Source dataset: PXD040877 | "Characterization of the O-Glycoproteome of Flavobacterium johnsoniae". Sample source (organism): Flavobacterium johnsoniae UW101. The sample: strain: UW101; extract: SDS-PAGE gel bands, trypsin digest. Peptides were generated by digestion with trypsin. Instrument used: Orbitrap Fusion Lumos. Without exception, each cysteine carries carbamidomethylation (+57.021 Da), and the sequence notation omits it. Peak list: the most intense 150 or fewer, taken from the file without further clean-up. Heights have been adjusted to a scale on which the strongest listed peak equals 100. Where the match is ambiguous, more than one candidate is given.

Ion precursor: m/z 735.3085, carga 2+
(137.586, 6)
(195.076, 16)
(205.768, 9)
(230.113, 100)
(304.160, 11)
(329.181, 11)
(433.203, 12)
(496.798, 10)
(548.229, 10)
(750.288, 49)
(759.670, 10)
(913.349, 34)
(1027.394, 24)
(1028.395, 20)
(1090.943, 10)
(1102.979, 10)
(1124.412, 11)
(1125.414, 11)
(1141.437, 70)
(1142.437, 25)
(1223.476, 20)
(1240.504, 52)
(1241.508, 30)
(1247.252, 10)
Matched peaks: {"304.160": "y2", "433.203": "y3", "548.229": "y4", "750.288": "y6", "913.349": "y7", "1027.394": "y8", "1141.437": "y9", "1240.504": "y10", "230.113": "b2", "329.181": "b3", "1124.412": "y9-NH3", "1223.476": "y10-NH3", "1028.395": "y8 iso1", "1125.414": "y9-NH3 iso1", "1142.437": "y9 iso1", "1241.508": "y10 iso1"}
Proposed peptides:
1. TQVNNYSDDEER (prob. 99%)
Modifications: none | Monoisotopic mass: 1468.6066 Da | Mass error: -2.8 ppm | From protein: RNA polymerase, sigma 54 subunit, RpoN (Fjoh_0584, A5FME7) | Location: 96-107 | Precursor neutral mass: 1468.602 Da | Order not shown by the fragments: T1-Q2, S7-D8, E11-R12